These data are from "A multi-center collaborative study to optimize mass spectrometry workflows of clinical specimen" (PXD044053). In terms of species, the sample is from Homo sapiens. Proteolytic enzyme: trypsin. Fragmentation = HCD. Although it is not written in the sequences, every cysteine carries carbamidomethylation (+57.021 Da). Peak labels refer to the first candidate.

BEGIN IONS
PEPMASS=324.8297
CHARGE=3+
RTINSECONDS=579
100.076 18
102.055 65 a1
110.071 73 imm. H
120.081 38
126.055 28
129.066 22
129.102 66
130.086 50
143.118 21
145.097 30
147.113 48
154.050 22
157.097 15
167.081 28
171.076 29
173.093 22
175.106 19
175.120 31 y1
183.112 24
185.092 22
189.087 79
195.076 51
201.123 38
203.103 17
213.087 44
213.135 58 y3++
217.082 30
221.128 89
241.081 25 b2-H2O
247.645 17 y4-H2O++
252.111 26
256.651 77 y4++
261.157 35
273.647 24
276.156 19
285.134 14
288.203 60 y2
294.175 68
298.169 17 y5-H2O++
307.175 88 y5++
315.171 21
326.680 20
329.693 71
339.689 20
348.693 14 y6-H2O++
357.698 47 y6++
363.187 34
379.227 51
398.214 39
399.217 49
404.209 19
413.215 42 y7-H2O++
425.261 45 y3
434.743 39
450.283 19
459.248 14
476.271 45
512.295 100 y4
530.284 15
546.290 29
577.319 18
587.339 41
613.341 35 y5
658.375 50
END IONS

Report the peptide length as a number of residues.
Length: 8 residues.

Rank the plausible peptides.
EETTSHLR, 99%

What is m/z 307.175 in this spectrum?
The peak at m/z 307.175 is assigned to y5++, which represents the last 5 residues (TSHLR), charge 2+.

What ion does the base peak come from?
That's y4 at m/z 512.295, in other words the last 4 residues (SHLR), charge 1+.

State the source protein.
Isoform LMW of Kininogen-1 (KNG1, P01042-2), residues 398 to 405 (other genes whose proteins hold it: 1).

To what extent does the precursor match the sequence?
Taking 324.8297 as the calculated m/z, the error equals 0.0 ppm.